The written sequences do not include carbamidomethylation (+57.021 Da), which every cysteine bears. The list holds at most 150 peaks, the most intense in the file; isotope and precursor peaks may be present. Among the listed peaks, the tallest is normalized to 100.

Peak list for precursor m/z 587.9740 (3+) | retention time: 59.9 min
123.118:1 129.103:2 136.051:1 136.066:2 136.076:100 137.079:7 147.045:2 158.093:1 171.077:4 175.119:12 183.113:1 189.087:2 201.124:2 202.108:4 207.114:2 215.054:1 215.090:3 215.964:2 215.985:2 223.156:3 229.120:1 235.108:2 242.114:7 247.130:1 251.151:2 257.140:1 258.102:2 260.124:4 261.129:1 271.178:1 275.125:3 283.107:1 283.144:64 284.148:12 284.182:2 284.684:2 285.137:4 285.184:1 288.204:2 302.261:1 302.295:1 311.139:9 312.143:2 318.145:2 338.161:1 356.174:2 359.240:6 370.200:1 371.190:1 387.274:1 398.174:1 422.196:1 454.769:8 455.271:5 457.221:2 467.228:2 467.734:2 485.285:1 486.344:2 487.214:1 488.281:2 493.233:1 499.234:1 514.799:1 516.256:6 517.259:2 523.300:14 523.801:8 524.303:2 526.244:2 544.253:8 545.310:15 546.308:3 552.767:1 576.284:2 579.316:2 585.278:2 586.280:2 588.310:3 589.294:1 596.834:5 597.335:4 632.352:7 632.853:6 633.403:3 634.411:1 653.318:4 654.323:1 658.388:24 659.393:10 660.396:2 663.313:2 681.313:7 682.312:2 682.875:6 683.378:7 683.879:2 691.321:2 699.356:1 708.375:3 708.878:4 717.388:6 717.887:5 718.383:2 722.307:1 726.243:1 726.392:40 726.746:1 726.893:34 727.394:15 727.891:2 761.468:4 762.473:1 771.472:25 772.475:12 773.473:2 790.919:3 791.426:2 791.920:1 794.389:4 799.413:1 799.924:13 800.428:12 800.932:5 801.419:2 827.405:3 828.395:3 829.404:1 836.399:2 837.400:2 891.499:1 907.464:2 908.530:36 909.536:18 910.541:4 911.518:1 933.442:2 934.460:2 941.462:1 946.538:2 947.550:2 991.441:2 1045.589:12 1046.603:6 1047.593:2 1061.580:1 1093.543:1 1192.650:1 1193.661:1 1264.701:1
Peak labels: 175.119 y1 +R, 288.204 y2 +I, 359.240 y3 +A, 488.281 y4 +E, 658.388 y6 +LG, 771.472 y7 +I, 908.530 y8 +H, 454.769 y8^2, 1045.589 y9 +H, 523.300 y9^2, 1192.650 y10 +F, 596.834 y10^2, 632.352 y11^2 +A, 682.875 y12^2 +T, 726.392 y13^2 +S, 799.924 y14^2 +F, 311.139 b2 +YF, 398.174 b3 +S, 991.441 b8, 552.767 b9^2 +I, 158.093 y1-17, 271.178 y2-17, 891.499 y8-17, 717.388 y13-18^2, 790.919 y14-18^2, 283.144 a2, 171.077 int(ST-18), 189.087 int(ST), 207.114 int(FS-28), 223.156 int(HI-28), 235.108 int(FS), 242.114 int(STA-18), 247.130 int(HH-28), 251.151 int(HI), 257.140 int(FH-28), 260.124 int(STA), 275.125 int(HH), 285.137 int(FH), 356.174 int(AFH), 371.190 int(LGEA), 422.196 int(FHH), 457.221 int(TAFH), 493.233 int(AFHH), 136.076 Y immonium, 137.079 Y immonium+i, 261.129 int(STA)+i, 284.148 a2+i, 312.143 b2+i, 455.271 y8^2+i, 523.801 y9^2+i, 524.303 y9^2+2i, 597.335 y10^2+i, 632.853 y11^2+i, 659.393 y6+i, 660.396 y6+2i, 683.378 y12^2+i, 683.879 y12^2+2i, 717.887 y13-18^2+i, 718.383 y13-18^2+2i, 726.893 y13^2+i, 727.394 y13^2+2i, 727.891 y13^2+3i, 772.475 y7+i, 773.473 y7+2i, 791.426 y14-18^2+i, 800.428 y14^2+i, 800.932 y14^2+2i, 909.536 y8+i, 910.541 y8+2i, 1193.661 y10+i
Candidate peptides:
* YFSTAFHHILGEAIR 99%
Mods: none
Formula: C83H120N22O21
Calculated mass: 1760.8998 Da
Error: +0.2 ppm
Share of listed intensity explained: 78%
Bond coverage: 13 of 14
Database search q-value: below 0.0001
Source protein: Uncharacterized protein (Esi_0103_0021, D8LCE7)
Measured neutral mass: 1760.900 Da
Order not shown by the fragments: L10-G11

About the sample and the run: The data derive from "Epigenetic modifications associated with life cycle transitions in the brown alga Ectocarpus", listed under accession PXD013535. The sample is from Ectocarpus siliculosus. Sample conditions: strain: Ec32; material: histones from isolated nuclei; extract: acid-extracted histones, SDS-PAGE gel band, protease digest. Enzyme used for proteolysis: trypsin. Fragmentation by HCD; spectra measured on Q Exactive HF-X.